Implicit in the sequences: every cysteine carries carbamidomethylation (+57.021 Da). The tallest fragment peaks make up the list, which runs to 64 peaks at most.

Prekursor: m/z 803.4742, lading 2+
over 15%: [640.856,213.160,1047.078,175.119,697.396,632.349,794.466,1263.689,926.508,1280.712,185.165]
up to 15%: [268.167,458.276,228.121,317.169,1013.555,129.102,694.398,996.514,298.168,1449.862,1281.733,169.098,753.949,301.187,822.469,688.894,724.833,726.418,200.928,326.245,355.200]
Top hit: VLLPAVSSQPRPVSR
Certainty: 99%
Modifications: none
Molecular formula: C71H124N22O20
Precursor error: -1.5 ppm
Bonds covered: 7 of 14
Protein: Xanthine dehydrogenase family protein molybdopterin-binding subunit (HNV28_02390, A0A7Y4MPC0)
Position in protein: 182-196
Observed mass: 1604.934 Da
Peak labels: 169.098: int(PA), 175.119: y1+, 185.165: a2+, 213.160: b2+, 268.167: int(PAV), 326.245: b3+, 355.200: int(PAVS), 458.276: y4+, 632.349: y12-NH3++, 640.856: y12++, 688.894: y13-NH3++, 694.398: y6-NH3+, 697.396: y13++, 753.949: y14++, 794.466: prec-H2O++, 822.469: y7-NH3+, 926.508: y8+, 996.514: y9-NH3+, 1013.555: y9+, 1263.689: y12-NH3+, 1280.712: y12+

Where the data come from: Sampled organism(s): Myxococcus xanthus DK 1622. Sample conditions: strain: DK1622 derivative. The enzyme used for digestion was trypsin. Mass spectrometer: Q Exactive.